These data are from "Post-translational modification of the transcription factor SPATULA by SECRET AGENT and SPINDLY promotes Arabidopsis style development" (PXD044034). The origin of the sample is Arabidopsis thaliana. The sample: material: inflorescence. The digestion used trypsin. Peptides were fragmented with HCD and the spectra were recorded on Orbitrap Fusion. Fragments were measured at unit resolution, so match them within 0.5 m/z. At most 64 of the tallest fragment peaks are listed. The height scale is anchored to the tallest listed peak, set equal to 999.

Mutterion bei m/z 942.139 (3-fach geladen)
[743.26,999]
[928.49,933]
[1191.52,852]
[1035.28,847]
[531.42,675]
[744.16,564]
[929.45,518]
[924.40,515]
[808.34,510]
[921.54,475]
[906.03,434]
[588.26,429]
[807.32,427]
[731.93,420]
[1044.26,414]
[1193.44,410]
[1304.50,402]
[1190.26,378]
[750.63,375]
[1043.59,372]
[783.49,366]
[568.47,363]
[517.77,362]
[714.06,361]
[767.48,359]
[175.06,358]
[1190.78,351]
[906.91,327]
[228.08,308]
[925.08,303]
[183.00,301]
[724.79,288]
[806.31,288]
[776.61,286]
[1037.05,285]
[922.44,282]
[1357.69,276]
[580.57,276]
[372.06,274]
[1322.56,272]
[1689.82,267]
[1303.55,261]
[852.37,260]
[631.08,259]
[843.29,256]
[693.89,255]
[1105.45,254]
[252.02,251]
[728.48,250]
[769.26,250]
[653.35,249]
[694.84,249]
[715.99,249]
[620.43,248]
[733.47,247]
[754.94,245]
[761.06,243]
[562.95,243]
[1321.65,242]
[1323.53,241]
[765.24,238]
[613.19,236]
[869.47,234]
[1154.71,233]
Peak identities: 175.06 -> y1 +R | 531.42 -> y4 +LKD | 743.26 -> y6 +PD | 372.06 -> y6^2 | 928.49 -> y8 +GQ | 1043.59 -> y9 +D | 1190.78 -> y10 +F | 1303.55 -> y11 +L | 228.08 -> b2 +LN | 807.32 -> b8 | 921.54 -> b9 +N | 517.77 -> b10^2 +I | 568.47 -> b11^2 +T | 1321.65 -> b13 +GE | 761.06 -> b15^2 +QA | 1357.69 -> y12-17 | 744.16 -> y6 isotope | 922.44 -> b9 isotope | 929.45 -> y8 isotope
Top hit: LNIGHSNANITGEQALFDGQPDLKDR as its M+1 isotope
Match probability: 0.75
Close rivals: LNIGHSN[Deamidated]ANITGEQALFDGQPDLKDR (0.05); another sequence or form (0.20)
Either deamidation, or the instrument picked a heavier isotope.
Measured neutral mass: 2823.395 Da (M+1 peak)